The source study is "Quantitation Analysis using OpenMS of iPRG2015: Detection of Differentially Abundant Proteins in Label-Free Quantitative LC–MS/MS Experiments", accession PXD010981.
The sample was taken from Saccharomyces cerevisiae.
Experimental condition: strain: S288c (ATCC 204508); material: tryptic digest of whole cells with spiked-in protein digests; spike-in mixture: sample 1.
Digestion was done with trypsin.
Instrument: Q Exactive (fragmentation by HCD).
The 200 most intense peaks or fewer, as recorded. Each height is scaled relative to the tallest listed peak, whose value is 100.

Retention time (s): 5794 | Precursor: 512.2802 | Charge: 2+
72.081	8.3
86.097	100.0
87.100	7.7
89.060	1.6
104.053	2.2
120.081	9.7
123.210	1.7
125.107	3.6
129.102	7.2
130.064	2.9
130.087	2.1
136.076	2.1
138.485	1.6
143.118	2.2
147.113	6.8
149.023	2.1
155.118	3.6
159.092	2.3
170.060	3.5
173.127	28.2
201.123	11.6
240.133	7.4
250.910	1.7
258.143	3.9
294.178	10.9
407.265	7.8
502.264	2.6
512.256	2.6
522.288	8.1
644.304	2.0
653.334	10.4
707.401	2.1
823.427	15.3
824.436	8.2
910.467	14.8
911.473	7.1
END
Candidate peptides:
1) LSGLMDLFK (0.99)
Modifications: none; Calculated mass: 1022.5471 Da; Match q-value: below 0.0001; Protein: ATPase histone chaperone YTA7 (YTA7, P40340); Residues: 983-991; Protein's organism: Saccharomyces cerevisiae; Measured neutral mass: 1022.546 Da; Order not shown by the fragments: none
Explained peaks: 86.097 = imm(L/I); 87.100 = imm(L/I) 13C; 104.053 = imm(M); 120.081 = imm(F); 129.102 = y1-H2O; 130.087 = y1-NH3; 147.113 = y1; 173.127 = a2; 201.123 = b2; 240.133 = b3-H2O; 258.143 = b3; 294.178 = y2; 407.265 = y3; 502.264 = b5; 522.288 = y4; 653.334 = y5; 823.427 = y7; 824.436 = y7 13C; 910.467 = y8; 911.473 = y8 13C